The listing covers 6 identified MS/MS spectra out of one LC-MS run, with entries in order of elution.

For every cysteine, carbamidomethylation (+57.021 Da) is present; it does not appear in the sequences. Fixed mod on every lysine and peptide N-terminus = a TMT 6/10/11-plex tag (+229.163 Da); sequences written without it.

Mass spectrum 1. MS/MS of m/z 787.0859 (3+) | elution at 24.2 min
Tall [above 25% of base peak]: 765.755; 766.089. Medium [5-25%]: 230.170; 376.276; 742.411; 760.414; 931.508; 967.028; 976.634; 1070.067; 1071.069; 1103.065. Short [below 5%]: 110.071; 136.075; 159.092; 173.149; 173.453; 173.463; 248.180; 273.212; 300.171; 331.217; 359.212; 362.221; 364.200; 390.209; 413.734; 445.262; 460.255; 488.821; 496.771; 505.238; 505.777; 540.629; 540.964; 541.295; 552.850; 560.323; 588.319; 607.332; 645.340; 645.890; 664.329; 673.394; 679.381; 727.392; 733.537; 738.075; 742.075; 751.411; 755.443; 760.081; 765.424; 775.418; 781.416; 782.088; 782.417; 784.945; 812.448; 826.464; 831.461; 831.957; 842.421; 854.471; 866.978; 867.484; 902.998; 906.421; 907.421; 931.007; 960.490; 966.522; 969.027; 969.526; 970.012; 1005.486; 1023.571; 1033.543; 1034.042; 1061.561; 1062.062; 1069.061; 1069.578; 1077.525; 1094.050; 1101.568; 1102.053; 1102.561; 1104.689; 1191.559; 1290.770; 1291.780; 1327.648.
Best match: ETQGM(ox)NYWQGWKK (confidence 90%)
Mods: oxidation on M5
Theoretical neutral mass: 2358.2399 Da
Bond coverage: 10 of 12
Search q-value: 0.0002
Marked peaks: 136.075 (immonium Y), 159.092 (immonium W), 230.170 (whole tag), 331.217 (a1+), 359.212 (b1+), 376.276 (y1+), 460.255 (b2+), 488.821 (y4++), 552.850 (y5++), 560.323 (a3+), 588.319 (b3+), 645.340 (b4+), 645.890 (y6++), 733.537 (y2+), 765.755 (precursor-CH4SO+++), 766.089 (precursor-CH4SO+++ iso1), 781.416 (precursor-NH3+++), 842.421 (b6-CH4SO+), 906.421 (b6+), 976.634 (y4+), 1005.486 (b7-CH4SO+), 1104.689 (y5+), 1191.559 (b8-CH4SO+), 1290.770 (y6+)

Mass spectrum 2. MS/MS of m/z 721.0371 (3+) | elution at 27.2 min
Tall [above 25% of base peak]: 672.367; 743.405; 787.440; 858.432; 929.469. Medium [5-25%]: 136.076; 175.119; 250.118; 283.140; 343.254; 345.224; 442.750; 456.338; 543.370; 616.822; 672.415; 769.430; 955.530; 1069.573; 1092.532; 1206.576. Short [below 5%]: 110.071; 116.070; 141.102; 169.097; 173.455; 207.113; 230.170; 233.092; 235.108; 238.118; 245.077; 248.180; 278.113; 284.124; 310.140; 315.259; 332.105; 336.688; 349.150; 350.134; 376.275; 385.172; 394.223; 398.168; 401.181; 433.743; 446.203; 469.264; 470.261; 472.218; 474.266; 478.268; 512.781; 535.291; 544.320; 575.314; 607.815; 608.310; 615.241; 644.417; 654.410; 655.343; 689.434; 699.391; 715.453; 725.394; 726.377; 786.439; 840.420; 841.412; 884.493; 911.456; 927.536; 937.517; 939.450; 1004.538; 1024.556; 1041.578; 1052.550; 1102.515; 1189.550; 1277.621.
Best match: LLSEDPANYADAPTEGIR (confidence 99%)
Mods: only the fixed ones
Theoretical neutral mass: 2160.0902 Da
Bond coverage: 16 of 17
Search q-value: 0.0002
Protein's organism: Homo sapiens
Marked peaks: 136.076 (immonium Y), 141.102 (int. PA-CO), 169.097 (int. PA), 175.119 (y1+), 207.113 (int. YA-CO), 230.170 (whole tag), 235.108 (int. YA), 245.077 (int. ED), 250.118 (int. NY-CO), 278.113 (int. NY), 283.140 (int. PAN), 284.124 (int. DPA), 315.259 (a1+), 336.688 (y6++), 343.254 (b1+), 345.224 (y3+), 349.150 (int. ANY), 350.134 (int. YAD), 385.172 (int. DAPT), 398.168 (int. DPAN), 446.203 (int. PANY), 456.338 (b2+), 474.266 (y4+), 543.370 (b3+), 575.314 (y5+), 644.417 (a4+), 655.343 (y6-NH3+), 672.367 (y6+), 672.415 (b4+), 725.394 (y7-H2O+), 726.377 (y7-NH3+), 743.405 (y7+), 769.430 (b5-H2O+), 787.440 (b5+), 840.420 (y8-H2O+), 841.412 (y8-NH3+), 858.432 (y8+), 884.493 (b6+), 911.456 (y9-H2O+), 927.536 (a7+), 929.469 (y9+), 937.517 (b7-H2O+), 955.530 (b7+), 1041.578 (a8+), 1052.550 (b8-NH3+), 1069.573 (b8+), 1092.532 (y10+), 1189.550 (y11-NH3+), 1206.576 (y11+), 1277.621 (y12+)

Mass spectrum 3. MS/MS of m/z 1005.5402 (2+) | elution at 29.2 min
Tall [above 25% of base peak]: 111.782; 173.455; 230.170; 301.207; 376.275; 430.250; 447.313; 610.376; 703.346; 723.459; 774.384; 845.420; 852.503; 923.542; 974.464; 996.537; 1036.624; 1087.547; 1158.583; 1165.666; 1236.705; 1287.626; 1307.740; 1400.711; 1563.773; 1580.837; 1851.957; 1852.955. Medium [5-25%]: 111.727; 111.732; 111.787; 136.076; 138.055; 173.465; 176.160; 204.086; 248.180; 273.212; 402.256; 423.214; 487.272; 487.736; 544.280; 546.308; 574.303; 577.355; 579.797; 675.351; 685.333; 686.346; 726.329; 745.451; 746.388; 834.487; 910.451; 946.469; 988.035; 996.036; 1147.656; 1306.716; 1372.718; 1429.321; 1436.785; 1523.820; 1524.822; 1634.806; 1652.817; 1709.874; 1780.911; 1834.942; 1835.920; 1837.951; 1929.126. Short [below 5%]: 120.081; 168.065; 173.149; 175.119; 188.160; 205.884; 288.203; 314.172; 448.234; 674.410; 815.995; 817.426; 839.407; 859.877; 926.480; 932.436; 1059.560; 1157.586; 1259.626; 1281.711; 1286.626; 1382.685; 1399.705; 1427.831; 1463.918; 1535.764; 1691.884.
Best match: AEGSEAAELAEIYAK (confidence 99%)
Mods: only the fixed ones
Theoretical neutral mass: 2009.0723 Da
Bond coverage: 14 of 14
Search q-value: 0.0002
Protein's organism: Homo sapiens
Marked peaks: 136.076 (immonium Y), 230.170 (whole tag), 273.212 (a1+), 301.207 (b1+), 314.172 (int. AEL), 376.275 (y1+), 402.256 (a2+), 430.250 (b2+), 447.313 (y2+), 487.272 (b3+), 546.308 (a4+), 574.303 (b4+), 610.376 (y3+), 675.351 (a5+), 685.333 (b5-H2O+), 703.346 (b5+), 723.459 (y4+), 746.388 (a6+), 774.384 (b6+), 817.426 (a7+), 834.487 (y5-H2O+), 845.420 (b7+), 852.503 (y5+), 923.542 (y6+), 946.469 (a8+), 974.464 (b8+), 996.537 (precursor-H2O++), 1036.624 (y7+), 1087.547 (b9+), 1147.656 (y8-H2O+), 1158.583 (b10+), 1165.666 (y8+), 1236.705 (y9+), 1259.626 (a11+), 1287.626 (b11+), 1307.740 (y10+), 1372.718 (a12+), 1400.711 (b12+), 1436.785 (y11+), 1523.820 (y12+), 1524.822 (y12+ iso1), 1563.773 (b13+), 1580.837 (y13+), 1634.806 (b14+), 1709.874 (y14+)

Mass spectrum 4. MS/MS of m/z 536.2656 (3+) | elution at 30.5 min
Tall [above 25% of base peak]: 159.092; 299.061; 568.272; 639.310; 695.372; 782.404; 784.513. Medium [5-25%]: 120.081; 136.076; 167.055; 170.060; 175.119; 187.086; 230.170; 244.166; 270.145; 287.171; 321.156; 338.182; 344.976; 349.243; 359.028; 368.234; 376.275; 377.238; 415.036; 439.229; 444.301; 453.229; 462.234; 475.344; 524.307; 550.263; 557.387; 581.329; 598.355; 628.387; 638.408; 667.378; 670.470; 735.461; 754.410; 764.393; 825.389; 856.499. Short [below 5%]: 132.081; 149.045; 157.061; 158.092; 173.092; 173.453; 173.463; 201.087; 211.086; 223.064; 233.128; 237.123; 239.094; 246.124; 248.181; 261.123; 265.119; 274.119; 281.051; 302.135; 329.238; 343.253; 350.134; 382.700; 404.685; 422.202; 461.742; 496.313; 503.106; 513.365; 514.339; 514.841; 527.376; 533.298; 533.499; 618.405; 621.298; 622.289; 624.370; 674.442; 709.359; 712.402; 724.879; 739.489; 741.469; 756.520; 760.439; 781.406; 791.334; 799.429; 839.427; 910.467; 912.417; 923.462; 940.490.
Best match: FFGNSWAETYR (confidence 99%)
Mods: only the fixed ones
Theoretical neutral mass: 1605.7779 Da
Bond coverage: 10 of 10
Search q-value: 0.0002
Protein's organism: Homo sapiens
Marked peaks: 120.081 (immonium F), 136.076 (immonium Y), 158.092 (y1-NH3+), 159.092 (immonium W), 173.092 (int. AE-CO), 175.119 (y1+), 201.087 (int. AE), 230.170 (whole tag), 237.123 (int. TY-CO), 246.124 (int. SW-CO), 265.119 (int. TY), 274.119 (int. SW), 302.135 (int. AET), 321.156 (y2-NH3+), 338.182 (y2+), 349.243 (a1+), 377.238 (b1+), 404.685 (y6-NH3++), 422.202 (y3-NH3+), 439.229 (y3+), 496.313 (a2+), 524.307 (b2+), 550.263 (y4-H2O+), 568.272 (y4+), 581.329 (b3+), 621.298 (y5-H2O+), 622.289 (y5-NH3+), 639.310 (y5+), 667.378 (a4+), 695.372 (b4+), 754.410 (a5+), 764.393 (b5-H2O+), 782.404 (b5+), 825.389 (y6+), 912.417 (y7+)

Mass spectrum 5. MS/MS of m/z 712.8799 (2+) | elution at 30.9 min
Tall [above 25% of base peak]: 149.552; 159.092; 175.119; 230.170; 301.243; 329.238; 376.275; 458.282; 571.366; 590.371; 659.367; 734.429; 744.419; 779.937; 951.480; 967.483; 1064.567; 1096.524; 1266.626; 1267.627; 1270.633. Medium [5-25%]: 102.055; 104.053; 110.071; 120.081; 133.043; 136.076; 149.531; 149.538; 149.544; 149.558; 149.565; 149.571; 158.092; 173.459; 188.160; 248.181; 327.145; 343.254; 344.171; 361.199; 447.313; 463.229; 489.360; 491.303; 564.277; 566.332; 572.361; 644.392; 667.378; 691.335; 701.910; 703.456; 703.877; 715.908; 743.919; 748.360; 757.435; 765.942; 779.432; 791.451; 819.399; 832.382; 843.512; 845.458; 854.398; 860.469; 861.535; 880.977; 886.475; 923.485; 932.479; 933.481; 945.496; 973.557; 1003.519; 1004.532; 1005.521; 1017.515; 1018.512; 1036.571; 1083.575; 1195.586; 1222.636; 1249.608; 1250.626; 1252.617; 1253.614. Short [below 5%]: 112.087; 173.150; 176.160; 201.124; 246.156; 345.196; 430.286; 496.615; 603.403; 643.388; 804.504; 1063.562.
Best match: VELYGCLWR (confidence 99%)
Mods: only the fixed ones
Theoretical neutral mass: 1423.7485 Da
Bond coverage: 8 of 8
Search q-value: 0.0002
Protein's organism: Homo sapiens
Marked peaks: 102.055 (immonium E), 112.087 (immonium R-NH3), 133.043 (immonium C(cam)), 136.076 (immonium Y), 158.092 (y1-NH3+), 159.092 (immonium W), 175.119 (y1+), 230.170 (whole tag), 301.243 (a1+), 329.238 (b1+), 344.171 (y2-NH3+), 361.199 (y2+), 430.286 (a2+), 458.282 (b2+), 571.366 (b3+), 691.335 (y5+), 703.877 (precursor-H2O++), 734.429 (b4+), 791.451 (b5+), 854.398 (y6+), 923.485 (a6+), 951.480 (b6+), 967.483 (y7+), 1036.571 (a7+), 1064.567 (b7+), 1096.524 (y8+)

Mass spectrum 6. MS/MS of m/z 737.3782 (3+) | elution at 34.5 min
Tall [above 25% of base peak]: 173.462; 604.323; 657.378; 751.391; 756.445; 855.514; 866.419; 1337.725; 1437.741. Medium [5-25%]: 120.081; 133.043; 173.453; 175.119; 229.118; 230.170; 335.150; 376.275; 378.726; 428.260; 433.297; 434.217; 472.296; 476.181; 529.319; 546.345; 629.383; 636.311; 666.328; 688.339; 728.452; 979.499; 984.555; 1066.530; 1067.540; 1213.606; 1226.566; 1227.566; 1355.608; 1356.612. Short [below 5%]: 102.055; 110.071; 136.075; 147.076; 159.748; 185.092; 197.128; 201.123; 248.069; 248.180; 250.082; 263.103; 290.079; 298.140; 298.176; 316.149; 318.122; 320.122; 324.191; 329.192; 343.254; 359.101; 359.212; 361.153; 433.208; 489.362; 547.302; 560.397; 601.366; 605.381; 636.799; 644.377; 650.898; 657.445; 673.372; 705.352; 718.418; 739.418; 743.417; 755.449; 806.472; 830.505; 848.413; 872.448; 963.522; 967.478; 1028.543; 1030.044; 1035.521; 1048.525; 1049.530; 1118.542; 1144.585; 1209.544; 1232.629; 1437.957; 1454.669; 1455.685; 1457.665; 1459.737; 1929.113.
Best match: ELGQVVECSLDFGLVCR (confidence 99%)
Mods: only the fixed ones
Theoretical neutral mass: 2209.1074 Da
Bond coverage: 16 of 16
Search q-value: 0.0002
Protein's organism: Homo sapiens
Marked peaks: 102.055 (immonium E), 120.081 (immonium F), 133.043 (immonium C(cam)), 175.119 (y1+), 201.123 (int. SL), 229.118 (int. VE), 230.170 (whole tag), 248.069 (int. CS), 263.103 (int. DF), 290.079 (int. EC), 298.140 (int. SLD-H2O), 316.149 (int. SLD), 318.122 (y2-NH3+), 320.122 (int. DFG), 335.150 (y2+), 359.212 (b1+), 361.153 (int. CSL), 433.208 (int. LDFG), 434.217 (y3+), 472.296 (b2+), 476.181 (int. VECS), 529.319 (b3+), 547.302 (y4+), 604.323 (y5+), 629.383 (a4+), 657.378 (b4+), 728.452 (a5+), 739.418 (b5-NH3+), 751.391 (y6+), 756.445 (b5+), 848.413 (y7-H2O+), 855.514 (b6+), 866.419 (y7+), 979.499 (y8+), 984.555 (b7+), 1048.525 (y9-H2O+), 1066.530 (y9+), 1067.540 (y9+ iso1), 1144.585 (b8+), 1209.544 (y10-NH3+), 1213.606 (b9-H2O+), 1226.566 (y10+), 1227.566 (y10+ iso1), 1355.608 (y11+), 1356.612 (y11+ iso1), 1454.669 (y12+), 1455.685 (y12+ iso1), 1459.737 (b11+)

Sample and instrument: In terms of species, the sample is from Homo sapiens. Sample conditions: material: sperm from semen; clinical group: normal. Enzymatic digestion was performed using trypsin. Mass spectrometer: Orbitrap Fusion. Fragmentation method: HCD.